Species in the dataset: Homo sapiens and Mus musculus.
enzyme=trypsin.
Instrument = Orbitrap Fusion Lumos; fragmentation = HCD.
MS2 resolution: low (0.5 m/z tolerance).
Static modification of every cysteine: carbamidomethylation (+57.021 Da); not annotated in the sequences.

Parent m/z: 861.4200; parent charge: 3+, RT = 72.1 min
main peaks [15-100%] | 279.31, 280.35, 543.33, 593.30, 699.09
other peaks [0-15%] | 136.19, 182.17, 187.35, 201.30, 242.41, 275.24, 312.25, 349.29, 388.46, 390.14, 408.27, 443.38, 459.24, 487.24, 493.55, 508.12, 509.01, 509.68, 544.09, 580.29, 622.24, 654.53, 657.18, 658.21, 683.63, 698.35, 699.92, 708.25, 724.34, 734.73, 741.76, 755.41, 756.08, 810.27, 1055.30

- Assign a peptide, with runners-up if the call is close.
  {"NCLVK[Carbamyl]NLEAVETLGSTSTICSDK": 0.90}

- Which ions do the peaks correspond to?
  699.09: b12-18^2, 543.33: b9^2, 593.30: b10^2, 487.24: b4, 657.18: b11^2, 1055.30: y10, 509.01: y4, 508.12: b8^2, 755.41: b6-17 or b13-18^2, 275.24: b2, 622.24: y5, 349.29: y3, 708.25: b12^2, 810.27: y7, 459.24: a4, 443.38: b7^2